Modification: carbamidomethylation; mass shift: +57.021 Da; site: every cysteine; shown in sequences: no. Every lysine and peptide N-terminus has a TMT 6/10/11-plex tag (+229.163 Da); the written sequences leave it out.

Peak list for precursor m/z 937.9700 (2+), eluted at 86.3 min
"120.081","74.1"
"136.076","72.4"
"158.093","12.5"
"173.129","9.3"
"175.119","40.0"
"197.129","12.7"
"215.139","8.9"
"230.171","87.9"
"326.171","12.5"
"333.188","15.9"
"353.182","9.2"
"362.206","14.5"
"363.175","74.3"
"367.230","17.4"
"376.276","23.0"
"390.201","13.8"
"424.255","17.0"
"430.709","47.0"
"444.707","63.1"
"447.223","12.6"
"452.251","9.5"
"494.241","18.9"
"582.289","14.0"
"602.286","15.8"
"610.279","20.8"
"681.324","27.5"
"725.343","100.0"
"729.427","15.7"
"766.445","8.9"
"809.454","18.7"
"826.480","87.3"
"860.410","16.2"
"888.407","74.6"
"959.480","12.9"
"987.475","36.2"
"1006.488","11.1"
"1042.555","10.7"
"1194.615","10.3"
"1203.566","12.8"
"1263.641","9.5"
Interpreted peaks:
- intact tag, 230.17
- F immonium, 120.08
- Y immonium, 136.08
- y(1), 175.12
- b(4), 681.32
- y(3), 333.19
- a(1), 362.21
- a(3), 582.29
- b(1), 390.20
- b(2), 447.22
- y(1)-NH3, 158.09
- internal PVE, 326.17
- b(7), 1006.49
- y(10), 1194.62
Likeliest peptide: CGYAPVEFFLEGTR
Estimated probability: 0.99
PTMs: only the fixed ones
Error: +1.0 ppm
Explained intensity: 36%
Protein: Dihydroxyacetone phosphate acyltransferase (Gnpat, P98192)
Protein positions: 232-245
Species: Mus musculus
Measured neutral mass: 1873.925 Da
Order not shown by the fragments: Y3-A4, P5-E7, F8-E11, G12-T13

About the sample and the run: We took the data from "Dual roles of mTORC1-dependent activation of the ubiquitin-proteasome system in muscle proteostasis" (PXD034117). This sample is of Mus musculus origin. Experimental condition: material: skeletal muscle. The protein sample was treated with trypsin for digestion. The instrument used was Q Exactive HF.